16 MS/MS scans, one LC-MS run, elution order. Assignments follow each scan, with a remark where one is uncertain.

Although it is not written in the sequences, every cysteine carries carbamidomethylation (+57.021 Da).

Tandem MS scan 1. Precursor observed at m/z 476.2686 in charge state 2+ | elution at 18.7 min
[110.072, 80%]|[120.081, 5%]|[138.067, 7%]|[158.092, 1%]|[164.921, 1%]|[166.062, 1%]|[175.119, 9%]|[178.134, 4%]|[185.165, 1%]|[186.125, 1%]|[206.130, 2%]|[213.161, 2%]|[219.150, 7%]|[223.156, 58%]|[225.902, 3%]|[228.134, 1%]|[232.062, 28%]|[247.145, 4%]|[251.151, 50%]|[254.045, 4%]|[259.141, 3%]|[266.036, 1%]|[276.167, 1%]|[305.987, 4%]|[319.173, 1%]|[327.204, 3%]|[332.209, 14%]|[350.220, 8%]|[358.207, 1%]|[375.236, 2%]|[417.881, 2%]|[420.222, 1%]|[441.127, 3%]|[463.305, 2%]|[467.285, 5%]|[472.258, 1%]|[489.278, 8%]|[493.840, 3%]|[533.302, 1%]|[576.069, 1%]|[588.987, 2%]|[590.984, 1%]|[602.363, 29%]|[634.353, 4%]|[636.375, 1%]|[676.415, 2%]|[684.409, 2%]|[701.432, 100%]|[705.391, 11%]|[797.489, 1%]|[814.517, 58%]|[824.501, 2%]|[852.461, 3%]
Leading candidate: VFATITGSR (very likely)
Error: +4.3 ppm
Intensity explained: 9%
Bond coverage: 7 of 8
Peak identities: {"y1": 175.119, "y3": 319.173, "y4": 420.222, "y5": 533.302, "y6": 634.353, "y7": 705.391, "y8": 852.461, "b2": 247.145, "y1-NH3": 158.092, "a2": 219.150, "F immonium": 120.081}
Probably co-isolated: HLVINVTR, 2+, precursor 476.29. Ions: b2 251.151, y2 276.167, b3 350.220, y3 375.236, b4 463.305, y4 489.278, y5 602.363, b6 676.415, y6 701.432, y7 814.517

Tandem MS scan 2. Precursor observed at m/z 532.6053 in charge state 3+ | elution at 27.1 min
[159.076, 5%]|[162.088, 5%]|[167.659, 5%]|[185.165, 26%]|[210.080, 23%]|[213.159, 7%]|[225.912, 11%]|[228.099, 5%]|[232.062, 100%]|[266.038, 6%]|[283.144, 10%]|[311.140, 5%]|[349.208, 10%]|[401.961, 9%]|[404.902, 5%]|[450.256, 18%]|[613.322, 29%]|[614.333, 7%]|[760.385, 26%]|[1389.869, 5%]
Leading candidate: LVSSAGTGYFYTTTK (very likely)
Error: +3.9 ppm
Intensity explained: 37%
Bond coverage: 5 of 14
Peak identities: {"y3": 349.208, "y4": 450.256, "y5": 613.322, "y6": 760.385, "b2": 213.159, "a2": 185.165}

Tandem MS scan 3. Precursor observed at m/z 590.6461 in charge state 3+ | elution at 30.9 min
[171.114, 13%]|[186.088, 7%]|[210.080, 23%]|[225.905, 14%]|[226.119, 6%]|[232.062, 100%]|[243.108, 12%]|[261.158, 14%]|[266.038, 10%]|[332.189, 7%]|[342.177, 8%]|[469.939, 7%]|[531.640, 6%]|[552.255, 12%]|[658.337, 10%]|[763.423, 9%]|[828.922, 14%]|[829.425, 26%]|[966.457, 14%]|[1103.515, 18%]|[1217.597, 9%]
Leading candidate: LGGQVVLHGDSFDIANK (very likely)
Error: +3.2 ppm
Intensity explained: 44%
Bond coverage: 7 of 16
Peak identities: {"y2": 261.158, "y3": 332.189, "y9": 966.457, "y10": 1103.515, "y10++": 552.255, "y12++": 658.337, "y16++": 828.922, "b2": 171.114, "GGQ internal": 243.108, "GGQV internal": 342.177, "y16++ isotope": 829.425}

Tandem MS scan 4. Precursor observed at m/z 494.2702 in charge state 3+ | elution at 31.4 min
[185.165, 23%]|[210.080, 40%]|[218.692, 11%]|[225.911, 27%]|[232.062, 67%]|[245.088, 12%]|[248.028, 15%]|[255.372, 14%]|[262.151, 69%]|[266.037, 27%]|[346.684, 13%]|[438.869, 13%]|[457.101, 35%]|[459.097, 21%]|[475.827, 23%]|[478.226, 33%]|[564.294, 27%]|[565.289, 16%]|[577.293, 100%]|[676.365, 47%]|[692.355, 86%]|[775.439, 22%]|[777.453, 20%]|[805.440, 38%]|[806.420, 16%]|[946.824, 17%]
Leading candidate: RPFYQIVVTDSR (near certain)
Error: +3.6 ppm
Intensity explained: 50%
Bond coverage: 6 of 11
Peak identities: {"y2": 262.151, "y4": 478.226, "y5": 577.293, "y6": 676.365, "b4": 564.294, "b5": 692.355, "b5++": 346.684, "b6": 805.440}

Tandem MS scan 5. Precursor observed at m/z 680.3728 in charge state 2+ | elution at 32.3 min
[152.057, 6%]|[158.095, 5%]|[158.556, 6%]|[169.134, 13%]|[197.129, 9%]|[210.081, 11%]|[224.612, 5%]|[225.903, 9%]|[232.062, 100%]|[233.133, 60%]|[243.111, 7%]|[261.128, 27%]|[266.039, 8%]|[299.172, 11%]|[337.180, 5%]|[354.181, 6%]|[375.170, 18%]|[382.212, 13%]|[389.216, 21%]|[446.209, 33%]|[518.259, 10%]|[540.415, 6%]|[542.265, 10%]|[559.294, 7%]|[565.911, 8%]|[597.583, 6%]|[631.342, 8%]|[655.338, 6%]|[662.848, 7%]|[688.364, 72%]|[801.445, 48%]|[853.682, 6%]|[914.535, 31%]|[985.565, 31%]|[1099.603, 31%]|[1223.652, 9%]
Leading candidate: M[Oxidation]LNALIGLENQK (near certain)
Error: +6.1 ppm
Intensity explained: 67%
Bond coverage: 8 of 11
Peak identities: {"y3": 389.216, "y4": 518.259, "y5": 631.342, "y6": 688.364, "y7": 801.445, "y8": 914.535, "y9": 985.565, "y10": 1099.603, "b2": 261.128, "b3": 375.170, "b4": 446.209, "b5": 559.294, "b2-CH4SO": 197.129, "b4-CH4SO": 382.212, "b5-NH3": 542.265, "a2": 233.133, "NQ internal": 243.111, "LNA internal": 299.172}

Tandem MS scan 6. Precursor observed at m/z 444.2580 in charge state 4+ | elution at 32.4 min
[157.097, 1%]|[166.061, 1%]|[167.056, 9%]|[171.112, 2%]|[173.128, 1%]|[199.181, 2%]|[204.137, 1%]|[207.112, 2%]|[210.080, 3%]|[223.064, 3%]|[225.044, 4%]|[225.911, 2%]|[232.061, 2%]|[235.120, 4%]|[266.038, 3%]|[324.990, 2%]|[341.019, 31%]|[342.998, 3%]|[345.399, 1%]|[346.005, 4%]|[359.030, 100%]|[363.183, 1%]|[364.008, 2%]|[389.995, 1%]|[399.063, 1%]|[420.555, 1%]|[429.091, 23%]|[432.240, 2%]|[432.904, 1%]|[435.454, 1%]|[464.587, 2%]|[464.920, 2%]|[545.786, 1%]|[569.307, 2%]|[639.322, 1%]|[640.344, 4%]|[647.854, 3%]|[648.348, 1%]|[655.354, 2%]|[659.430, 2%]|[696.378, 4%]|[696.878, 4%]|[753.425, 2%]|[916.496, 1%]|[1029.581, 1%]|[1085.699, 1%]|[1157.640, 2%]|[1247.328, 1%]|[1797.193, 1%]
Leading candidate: VGLIPHQLYIAHEVGK (very likely)
Error: +5.2 ppm
Intensity explained: 12%
Bond coverage: 11 of 15
Peak identities: {"y2": 204.137, "y4": 432.240, "y5": 569.307, "y6": 640.344, "y7": 753.425, "y8": 916.496, "y9": 1029.581, "y10": 1157.640, "y11++": 647.854, "y12++": 696.378, "y12+++": 464.587, "b2": 157.097, "y12+++ isotope": 464.920, "y12++ isotope": 696.878}

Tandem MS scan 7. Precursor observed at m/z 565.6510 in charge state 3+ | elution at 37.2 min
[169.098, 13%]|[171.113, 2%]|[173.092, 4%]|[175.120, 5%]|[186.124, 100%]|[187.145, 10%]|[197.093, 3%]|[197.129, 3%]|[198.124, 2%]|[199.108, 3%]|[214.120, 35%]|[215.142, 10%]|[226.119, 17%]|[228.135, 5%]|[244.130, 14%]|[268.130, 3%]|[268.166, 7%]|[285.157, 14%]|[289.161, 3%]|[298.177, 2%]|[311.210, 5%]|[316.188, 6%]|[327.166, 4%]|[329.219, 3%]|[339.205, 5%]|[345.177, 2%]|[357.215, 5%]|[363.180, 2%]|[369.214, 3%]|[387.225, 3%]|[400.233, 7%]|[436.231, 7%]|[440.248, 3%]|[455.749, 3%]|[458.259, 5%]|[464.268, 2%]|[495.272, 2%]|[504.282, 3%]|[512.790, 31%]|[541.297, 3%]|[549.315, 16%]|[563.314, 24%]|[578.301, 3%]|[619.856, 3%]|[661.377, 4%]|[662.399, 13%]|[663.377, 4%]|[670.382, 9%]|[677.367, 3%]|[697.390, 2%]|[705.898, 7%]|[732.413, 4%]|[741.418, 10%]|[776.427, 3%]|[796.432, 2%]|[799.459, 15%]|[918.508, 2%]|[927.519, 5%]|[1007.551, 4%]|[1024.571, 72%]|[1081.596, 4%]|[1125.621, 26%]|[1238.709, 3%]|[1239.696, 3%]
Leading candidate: NVAATITPQHLLFNR (near certain)
Error: +2.8 ppm
Intensity explained: 87%
Bond coverage: 13 of 14
Peak identities: {"y1": 175.120, "y2": 289.161, "y3": 436.231, "y4": 549.315, "y5": 662.399, "y6": 799.459, "y6++": 400.233, "y7": 927.519, "y7++": 464.268, "y8": 1024.571, "y8++": 512.790, "y9": 1125.621, "y9++": 563.314, "y10": 1238.709, "y10++": 619.856, "y11++": 670.382, "y12++": 705.898, "y13++": 741.418, "b2": 214.120, "b3": 285.157, "y7-NH3++": 455.749, "y8-NH3": 1007.551, "y11-H2O++": 661.377, "y12-NH3++": 697.390, "y13-H2O++": 732.413, "b2-NH3": 197.093, "b3-NH3": 268.130, "a2": 186.124, "VA internal": 171.113, "AT internal": 173.092, "TI-CO internal": 187.145, "TI-H2O internal": 197.129, "PQ-CO internal": 198.124, "TP internal": 199.108, "TI internal": 215.142, "PQ internal": 226.119, "AAT internal": 244.130, "TIT-H2O internal": 298.177, "TIT internal": 316.188, "TPQ internal": 327.166, "AATI internal": 357.215, "PQH internal": 363.180, "ATIT internal": 387.225, "ITPQ internal": 440.248}

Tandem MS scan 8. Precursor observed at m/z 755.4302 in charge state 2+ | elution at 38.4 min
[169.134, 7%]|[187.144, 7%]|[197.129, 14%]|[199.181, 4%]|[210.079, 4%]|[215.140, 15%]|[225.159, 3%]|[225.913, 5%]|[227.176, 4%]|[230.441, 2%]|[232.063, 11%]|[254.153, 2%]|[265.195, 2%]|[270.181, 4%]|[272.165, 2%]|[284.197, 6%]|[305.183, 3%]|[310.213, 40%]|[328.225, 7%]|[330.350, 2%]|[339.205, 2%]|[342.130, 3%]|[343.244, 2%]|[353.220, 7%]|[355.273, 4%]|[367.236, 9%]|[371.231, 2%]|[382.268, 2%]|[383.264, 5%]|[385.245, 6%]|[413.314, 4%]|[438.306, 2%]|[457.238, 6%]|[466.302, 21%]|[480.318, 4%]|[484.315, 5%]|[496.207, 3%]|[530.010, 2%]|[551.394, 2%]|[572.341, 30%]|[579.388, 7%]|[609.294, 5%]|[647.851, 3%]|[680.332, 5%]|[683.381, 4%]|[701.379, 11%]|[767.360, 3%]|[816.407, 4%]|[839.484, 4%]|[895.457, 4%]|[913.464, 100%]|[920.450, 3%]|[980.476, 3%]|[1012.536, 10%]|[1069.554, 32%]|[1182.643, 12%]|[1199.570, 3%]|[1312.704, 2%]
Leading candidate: LTILGVPDEPGIASK (near certain)
Error: +0.6 ppm
Intensity explained: 76%
Bond coverage: 9 of 14
Peak identities: {"y3": 305.183, "y6": 572.341, "y7": 701.379, "y8": 816.407, "y9": 913.464, "y9++": 457.238, "y10": 1012.536, "y11": 1069.554, "y12": 1182.643, "b2": 215.140, "b3": 328.225, "y7-H2O": 683.381, "y9-H2O": 895.457, "b2-H2O": 197.129, "b3-H2O": 310.213, "b5-H2O": 480.318, "b6-H2O": 579.388, "a2": 187.144, "IL-CO internal": 199.181, "IL internal": 227.176, "GVP internal": 254.153, "LGV internal": 270.181, "ILG internal": 284.197, "PGIA internal": 339.205, "PDE internal": 342.130, "LGVP internal": 367.236, "ILGV internal": 383.264, "TILG internal": 385.245, "PDEPG internal": 496.207, "PDEPGI internal": 609.294}

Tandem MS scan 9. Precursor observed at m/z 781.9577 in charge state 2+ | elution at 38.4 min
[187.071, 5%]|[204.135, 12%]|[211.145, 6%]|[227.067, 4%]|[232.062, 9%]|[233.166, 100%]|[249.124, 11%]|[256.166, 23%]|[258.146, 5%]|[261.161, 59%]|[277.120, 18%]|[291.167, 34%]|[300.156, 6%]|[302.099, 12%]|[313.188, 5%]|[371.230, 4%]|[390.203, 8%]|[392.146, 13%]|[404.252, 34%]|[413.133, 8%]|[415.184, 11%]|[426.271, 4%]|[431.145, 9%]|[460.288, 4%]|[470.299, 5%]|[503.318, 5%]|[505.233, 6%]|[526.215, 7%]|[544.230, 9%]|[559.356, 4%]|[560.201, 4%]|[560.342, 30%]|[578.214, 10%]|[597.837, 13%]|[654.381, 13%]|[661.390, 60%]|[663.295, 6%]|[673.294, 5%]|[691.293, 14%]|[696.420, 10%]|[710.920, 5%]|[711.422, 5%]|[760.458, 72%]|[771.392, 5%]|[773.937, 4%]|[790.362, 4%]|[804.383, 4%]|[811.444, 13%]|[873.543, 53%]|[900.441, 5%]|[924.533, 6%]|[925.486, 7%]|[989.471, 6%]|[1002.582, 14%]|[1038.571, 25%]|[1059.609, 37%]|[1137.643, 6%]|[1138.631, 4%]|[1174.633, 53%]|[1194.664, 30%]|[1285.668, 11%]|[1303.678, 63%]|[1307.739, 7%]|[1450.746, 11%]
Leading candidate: AALLGVNIDHVATLR (near certain)
Error: +4.4 ppm
Intensity explained: 16%
Bond coverage: 10 of 14
Peak identities: {"y4": 460.288, "y5": 559.356, "y6": 696.420, "y7": 811.444, "y8": 924.533, "y9": 1038.571, "y10": 1137.643, "y11": 1194.664, "y11++": 597.837, "y12": 1307.739, "y12++": 654.381, "y13++": 710.920, "b3": 256.166, "b5": 426.271, "y13++ isotope": 711.422}
Probably co-isolated: IFEDGEIVTGVISGK, 2+, precursor 782.42. Ions: y2 204.135, b2 261.161, y3 291.167, b3 390.203, y4 404.252, y5 503.318, b4 505.233, y6 560.342, y7 661.390, b6 691.293, y8 760.458, b7 804.383, y9 873.543, y10 1002.582, y11 1059.609, y12 1174.633, y13 1303.678, y14 1450.746

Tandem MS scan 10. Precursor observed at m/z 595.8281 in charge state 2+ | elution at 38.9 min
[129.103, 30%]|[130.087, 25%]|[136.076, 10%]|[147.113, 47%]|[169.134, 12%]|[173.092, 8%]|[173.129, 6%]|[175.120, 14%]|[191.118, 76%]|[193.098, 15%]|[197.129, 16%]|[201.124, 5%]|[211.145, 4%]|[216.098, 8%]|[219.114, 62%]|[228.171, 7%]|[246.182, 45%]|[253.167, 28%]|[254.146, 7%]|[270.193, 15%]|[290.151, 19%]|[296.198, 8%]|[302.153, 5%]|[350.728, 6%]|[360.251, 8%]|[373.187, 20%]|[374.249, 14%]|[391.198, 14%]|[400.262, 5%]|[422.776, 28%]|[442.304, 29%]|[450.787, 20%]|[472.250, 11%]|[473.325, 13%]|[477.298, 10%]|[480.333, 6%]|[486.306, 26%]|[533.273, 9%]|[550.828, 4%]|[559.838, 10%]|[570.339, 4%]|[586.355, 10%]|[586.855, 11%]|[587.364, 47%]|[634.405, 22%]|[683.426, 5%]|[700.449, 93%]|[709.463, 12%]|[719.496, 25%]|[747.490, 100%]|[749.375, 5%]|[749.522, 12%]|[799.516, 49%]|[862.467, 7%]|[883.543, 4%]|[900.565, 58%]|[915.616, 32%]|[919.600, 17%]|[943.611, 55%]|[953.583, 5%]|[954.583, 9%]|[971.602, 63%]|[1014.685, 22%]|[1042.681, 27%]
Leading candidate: SGALLSVVMGEK (likely)
Peak identities: {"y1": 147.113, "y7": 749.375, "y8": 862.467, "b3": 216.098, "y1-H2O": 129.103, "y1-NH3": 130.087}

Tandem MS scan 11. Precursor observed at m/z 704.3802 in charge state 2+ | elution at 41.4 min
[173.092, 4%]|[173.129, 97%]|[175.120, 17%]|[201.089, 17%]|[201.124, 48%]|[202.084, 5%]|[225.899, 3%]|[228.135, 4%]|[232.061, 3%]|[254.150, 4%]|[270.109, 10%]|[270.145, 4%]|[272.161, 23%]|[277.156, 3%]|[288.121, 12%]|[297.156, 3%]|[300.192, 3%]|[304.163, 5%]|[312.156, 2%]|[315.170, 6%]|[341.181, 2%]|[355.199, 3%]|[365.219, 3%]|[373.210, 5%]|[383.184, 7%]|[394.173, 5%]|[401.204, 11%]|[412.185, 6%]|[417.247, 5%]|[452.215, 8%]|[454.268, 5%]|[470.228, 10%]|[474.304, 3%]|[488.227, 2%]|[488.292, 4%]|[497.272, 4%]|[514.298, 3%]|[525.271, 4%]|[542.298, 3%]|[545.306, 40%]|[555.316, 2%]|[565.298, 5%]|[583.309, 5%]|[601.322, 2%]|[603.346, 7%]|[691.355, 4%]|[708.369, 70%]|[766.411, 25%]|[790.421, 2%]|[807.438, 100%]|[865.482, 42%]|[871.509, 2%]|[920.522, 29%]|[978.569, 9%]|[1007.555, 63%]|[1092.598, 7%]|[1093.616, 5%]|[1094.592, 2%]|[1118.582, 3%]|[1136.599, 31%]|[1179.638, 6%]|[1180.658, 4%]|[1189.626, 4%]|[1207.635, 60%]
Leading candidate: SIAESIVYGALER (near certain)
Error: +3.8 ppm
Intensity explained: 76%
Bond coverage: 10 of 12
Peak identities: {"y1": 175.120, "y2": 304.163, "y3": 417.247, "y5": 545.306, "y6": 708.369, "y7": 807.438, "y8": 920.522, "y9": 1007.555, "y10": 1136.599, "y11": 1207.635, "b2": 201.124, "b3": 272.161, "b4": 401.204, "b6": 601.322, "y10-H2O": 1118.582, "y11-H2O": 1189.626, "b3-H2O": 254.150, "b5-H2O": 470.228, "b6-H2O": 583.309, "a2": 173.129, "a4": 373.210, "AE-CO internal": 173.092, "AE internal": 201.089, "AES-H2O internal": 270.109, "AES internal": 288.121, "SIV internal": 300.192}

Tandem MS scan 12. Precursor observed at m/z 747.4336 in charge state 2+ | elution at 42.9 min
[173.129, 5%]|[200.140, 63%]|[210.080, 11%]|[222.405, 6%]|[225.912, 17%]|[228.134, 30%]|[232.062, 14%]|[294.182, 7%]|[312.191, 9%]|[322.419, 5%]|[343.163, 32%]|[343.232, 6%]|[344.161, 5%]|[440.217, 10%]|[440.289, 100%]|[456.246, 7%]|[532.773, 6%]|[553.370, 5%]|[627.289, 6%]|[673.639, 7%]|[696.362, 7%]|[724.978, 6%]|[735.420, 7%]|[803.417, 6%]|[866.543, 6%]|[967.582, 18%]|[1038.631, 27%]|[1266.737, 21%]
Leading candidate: NIDIATELALPPVK (near certain)
Error: +1.7 ppm
Intensity explained: 72%
Bond coverage: 8 of 13
Peak identities: {"y3": 343.232, "y4": 440.289, "y5": 553.370, "y8": 866.543, "y9": 967.582, "y10": 1038.631, "y12": 1266.737, "b2": 228.134, "b3": 343.163, "b4": 456.246, "a2": 200.140, "PPV internal": 294.182}

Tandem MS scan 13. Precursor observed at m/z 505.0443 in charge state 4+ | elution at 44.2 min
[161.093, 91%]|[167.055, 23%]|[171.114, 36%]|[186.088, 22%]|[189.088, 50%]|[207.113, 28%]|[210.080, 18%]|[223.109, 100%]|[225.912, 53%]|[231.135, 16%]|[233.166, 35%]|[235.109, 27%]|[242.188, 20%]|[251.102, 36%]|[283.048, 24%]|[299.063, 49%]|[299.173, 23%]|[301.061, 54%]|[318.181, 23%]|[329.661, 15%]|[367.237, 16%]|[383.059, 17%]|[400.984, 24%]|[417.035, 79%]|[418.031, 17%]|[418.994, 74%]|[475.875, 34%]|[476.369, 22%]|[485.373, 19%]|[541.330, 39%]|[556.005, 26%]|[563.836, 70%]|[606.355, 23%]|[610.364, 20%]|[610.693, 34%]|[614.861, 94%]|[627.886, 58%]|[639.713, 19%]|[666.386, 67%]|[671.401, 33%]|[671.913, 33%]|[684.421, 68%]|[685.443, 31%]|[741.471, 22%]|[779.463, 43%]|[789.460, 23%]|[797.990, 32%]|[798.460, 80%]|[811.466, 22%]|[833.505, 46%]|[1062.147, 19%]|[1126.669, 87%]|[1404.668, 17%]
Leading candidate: TSYANLLKPLHLGFTTIK (very likely)
Error: +3.6 ppm
Intensity explained: 38%
Bond coverage: 8 of 17
Peak identities: {"y6": 666.386, "y7": 779.463, "y10": 1126.669, "y10++": 563.836, "y11++": 627.886, "y12++": 684.421, "y14++": 797.990, "y15++": 833.505, "y15+++": 556.005, "y16+++": 610.364, "b2": 189.088, "y2-H2O": 242.188, "y14-NH3++": 789.460, "a2": 161.093, "ANL internal": 299.173, "LGF internal": 318.181, "y16+++ isotope": 610.693}

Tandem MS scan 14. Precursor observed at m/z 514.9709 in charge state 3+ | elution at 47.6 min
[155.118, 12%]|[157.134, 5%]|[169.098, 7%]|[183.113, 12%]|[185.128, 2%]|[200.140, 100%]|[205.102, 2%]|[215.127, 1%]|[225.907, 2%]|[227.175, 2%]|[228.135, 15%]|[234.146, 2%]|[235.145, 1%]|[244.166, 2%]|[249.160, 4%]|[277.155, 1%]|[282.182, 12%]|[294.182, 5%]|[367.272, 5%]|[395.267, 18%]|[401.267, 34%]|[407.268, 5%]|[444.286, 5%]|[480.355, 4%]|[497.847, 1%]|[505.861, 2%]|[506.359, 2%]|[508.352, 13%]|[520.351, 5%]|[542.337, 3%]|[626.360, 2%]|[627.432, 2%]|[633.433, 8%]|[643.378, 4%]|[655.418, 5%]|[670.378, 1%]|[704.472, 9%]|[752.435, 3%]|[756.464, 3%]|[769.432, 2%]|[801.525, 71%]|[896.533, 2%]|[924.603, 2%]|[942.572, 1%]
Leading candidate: ALTMLASVLQAPISK (very likely)
Error: +3.7 ppm
Intensity explained: 7%
Bond coverage: 6 of 14
Peak identities: {"y2": 234.146, "y4": 444.286, "y6": 643.378, "y7": 756.464, "y9": 942.572, "b2": 185.128, "y5-H2O++": 249.160, "y6-NH3": 626.360, "b8-H2O": 769.432, "a2": 157.134}
Probably co-isolated: NIPALLLFK, 2+, precursor 514.83. Ions: b2 228.135, y2 294.182, y3 407.268, y4 520.351, y5 633.433, y6 704.472, y7 801.525

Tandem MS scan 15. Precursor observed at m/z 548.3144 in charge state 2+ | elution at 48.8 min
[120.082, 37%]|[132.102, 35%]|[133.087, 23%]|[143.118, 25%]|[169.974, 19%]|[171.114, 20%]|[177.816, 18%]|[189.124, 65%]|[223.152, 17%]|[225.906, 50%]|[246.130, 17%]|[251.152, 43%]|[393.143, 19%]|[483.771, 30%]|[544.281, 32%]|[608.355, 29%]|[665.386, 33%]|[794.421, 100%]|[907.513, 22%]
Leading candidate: HLPFIGEIGL (near certain)
Error: +1.7 ppm
Intensity explained: 68%
Bond coverage: 6 of 9
Peak identities: {"y1": 132.102, "y2": 189.124, "b2": 251.152, "b5": 608.355, "b6": 665.386, "b7": 794.421, "b8": 907.513, "y2-H2O": 171.114, "a2": 223.152, "PFIGE internal": 544.281, "F immonium": 120.082}

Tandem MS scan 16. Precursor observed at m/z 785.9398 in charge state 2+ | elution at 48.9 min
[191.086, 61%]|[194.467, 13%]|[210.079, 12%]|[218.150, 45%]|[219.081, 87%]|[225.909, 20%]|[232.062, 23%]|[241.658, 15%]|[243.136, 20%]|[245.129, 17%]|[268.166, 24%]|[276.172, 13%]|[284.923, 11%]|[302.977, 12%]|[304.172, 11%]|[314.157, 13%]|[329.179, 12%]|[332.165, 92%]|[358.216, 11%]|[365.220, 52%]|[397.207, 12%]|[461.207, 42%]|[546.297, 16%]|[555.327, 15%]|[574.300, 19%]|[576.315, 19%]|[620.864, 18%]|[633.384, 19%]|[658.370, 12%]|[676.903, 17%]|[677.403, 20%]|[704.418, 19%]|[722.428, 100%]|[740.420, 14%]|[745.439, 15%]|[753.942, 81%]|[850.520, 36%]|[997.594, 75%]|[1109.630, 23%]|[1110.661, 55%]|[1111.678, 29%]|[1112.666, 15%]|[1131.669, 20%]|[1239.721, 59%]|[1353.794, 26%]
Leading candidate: M[Oxidation]ALELFKPFIFAK (near certain)
Error: +1.4 ppm
Intensity explained: 73%
Bond coverage: 8 of 12
Peak identities: {"y2": 218.150, "y3": 365.220, "y6": 722.428, "y7": 850.520, "y8": 997.594, "y9": 1110.661, "y10": 1239.721, "y11++": 676.903, "b2": 219.081, "b3": 332.165, "b4": 461.207, "b5": 574.300, "b3-CH4SO": 268.166, "b3-H2O": 314.157, "b4-CH4SO": 397.207, "a2": 191.086, "a3": 304.172, "a5": 546.297, "precursor-CH4SO++": 753.942, "LE internal": 243.136, "PF internal": 245.129, "FK internal": 276.172, "PFI internal": 358.216, "y11++ isotope": 677.403}

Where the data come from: The study profiles lysine acetylation across the proteome of the Acinetobacter baumannii phage vB_AbaM_DLP3. It compares purified phage particles with phage-infected host cells sampled 15 minutes after infection, and tests several protein solubilisation methods (urea, RapiGest, deoxycholate) to improve coverage. Proteolysis: trypsin. Spectra were acquired by HCD fragmentation; the instrument was Q Exactive HF.